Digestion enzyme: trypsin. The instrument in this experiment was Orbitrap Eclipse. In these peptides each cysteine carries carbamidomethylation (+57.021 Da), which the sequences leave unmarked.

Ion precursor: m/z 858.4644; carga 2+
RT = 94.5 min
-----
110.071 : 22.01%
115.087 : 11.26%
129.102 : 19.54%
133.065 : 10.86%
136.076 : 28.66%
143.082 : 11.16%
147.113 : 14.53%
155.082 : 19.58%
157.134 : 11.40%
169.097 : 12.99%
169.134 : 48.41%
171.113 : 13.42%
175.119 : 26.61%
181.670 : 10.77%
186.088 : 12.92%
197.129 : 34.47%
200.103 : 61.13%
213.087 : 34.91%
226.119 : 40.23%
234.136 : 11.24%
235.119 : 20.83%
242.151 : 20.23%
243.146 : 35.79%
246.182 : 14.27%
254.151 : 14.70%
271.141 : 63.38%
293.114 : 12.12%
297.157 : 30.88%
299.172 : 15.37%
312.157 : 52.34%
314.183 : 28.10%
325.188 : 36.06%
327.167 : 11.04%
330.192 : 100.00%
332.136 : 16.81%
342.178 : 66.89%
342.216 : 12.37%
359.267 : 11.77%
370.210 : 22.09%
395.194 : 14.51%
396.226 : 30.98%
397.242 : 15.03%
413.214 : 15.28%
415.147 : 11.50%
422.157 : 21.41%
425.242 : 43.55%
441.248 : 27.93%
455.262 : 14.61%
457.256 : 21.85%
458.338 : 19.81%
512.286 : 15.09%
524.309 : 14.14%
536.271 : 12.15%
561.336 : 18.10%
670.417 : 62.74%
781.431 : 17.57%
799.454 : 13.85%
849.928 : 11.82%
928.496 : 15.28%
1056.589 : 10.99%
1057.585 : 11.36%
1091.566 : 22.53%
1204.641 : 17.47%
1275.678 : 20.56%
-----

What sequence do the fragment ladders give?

Converting the precursor at m/z 858.4644 (2+) to neutral mass gives 1714.914 Da.

Stepping through the y ions from the C-terminus, beginning from water plus a proton (19.018):
y1 147.113: +128.095 = K
y2 246.182: +99.069 = V
y3 359.267: +113.085 = L/I
y4 458.338: +99.071 = V
y6 670.417: +212.079 = a gap consistent with D + P
y7 799.454: +129.037 = E
y8 928.496: +129.042 = E
y9 1091.566: +163.070 = Y
y10 1204.641: +113.075 = L/I
y11 1275.678: +71.037 = A
How far from the last y ion to MH+? 440.24 = a gap, left open

b fragments, read from the N-terminus, starting with one proton (1.007):
b2 143.082: +142.075 = a mass that would fit A + A
b3 200.103: +57.021 = G
b4 271.141: +71.038 = A
b5 342.178: +71.037 = A
b6 441.248: +99.070 = V
b7 512.286: +71.038 = A

These singly charged ions give only part of the sequence: [142.075 Da]GAAVALYEE[212.079 Da]VLVK. Leu and Ile weigh the same, so both are written L.

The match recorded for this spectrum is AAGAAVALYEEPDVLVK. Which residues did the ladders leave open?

AA accounts for the 142.075 gap (calc. 142.074).
PD accounts for the 212.079 gap (calc. 212.080).
Calculated mass 1714.914 Da; observed 1714.914 Da.

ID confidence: near certain, 99%
Ions assigned: 147.113 is y1; 246.182 is y2; 359.267 is y3; 458.338 is y4; 670.417 is y6; 799.454 is y7; 928.496 is y8; 1091.566 is y9; 1204.641 is y10; 1275.678 is y11; 143.082 is b2; 200.103 is b3; 271.141 is b4; 342.178 is b5; 441.248 is b6; 512.286 is b7; 129.102 is y1-H2O; 115.087 is a2; 243.146 is a4; 314.183 is a5; 242.151 is int. AAV; 299.172 is int. GAAV; 312.157 is int. PDV; 422.157 is int. YEE; 425.242 is int. PDVL; 524.309 is int. PDVLV; 136.076 is imm. Y